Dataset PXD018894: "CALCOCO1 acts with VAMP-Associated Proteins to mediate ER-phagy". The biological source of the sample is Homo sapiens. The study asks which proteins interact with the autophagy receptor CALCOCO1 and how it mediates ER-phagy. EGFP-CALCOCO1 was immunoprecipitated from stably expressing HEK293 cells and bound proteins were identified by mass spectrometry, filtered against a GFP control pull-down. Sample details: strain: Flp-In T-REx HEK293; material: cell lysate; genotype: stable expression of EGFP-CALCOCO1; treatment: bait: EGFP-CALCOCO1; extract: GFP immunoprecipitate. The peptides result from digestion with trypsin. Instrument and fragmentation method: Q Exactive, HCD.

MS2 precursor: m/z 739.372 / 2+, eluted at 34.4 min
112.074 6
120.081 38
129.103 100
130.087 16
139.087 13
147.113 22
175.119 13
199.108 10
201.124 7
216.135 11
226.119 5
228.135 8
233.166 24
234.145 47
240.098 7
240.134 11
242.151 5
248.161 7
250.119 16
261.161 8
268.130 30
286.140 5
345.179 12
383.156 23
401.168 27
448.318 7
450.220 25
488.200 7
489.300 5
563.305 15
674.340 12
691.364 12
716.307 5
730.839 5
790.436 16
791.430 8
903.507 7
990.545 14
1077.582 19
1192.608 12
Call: [+27.9949]-EKDSSLVQLSESK
Assignment confidence: favoured
Also possible: EK[+27.9949]DSSLVQLSESK [outside chance]
Taxon: Homo sapiens; Precursor neutral mass: 1476.729 Da
Annotated peaks (first sequence): 147.113 = y(1); 234.145 = y(2); 450.220 = y(4); 563.305 = y(5); 691.364 = y(6); 790.436 = y(7); 990.545 = y(9); 1077.582 = y(10); 1192.608 = y(11); 286.140 = b(2); 401.168 = b(3); 488.200 = b(4); 129.103 = y(1)-H2O; 130.087 = y(1)-NH3; 216.135 = y(2)-H2O; 345.179 = y(3)-H2O; 674.340 = y(6)-NH3; 268.130 = b(2)-H2O; 383.156 = b(3)-H2O; 201.124 = int. SL; 228.135 = int. VQ; 242.151 = int. QL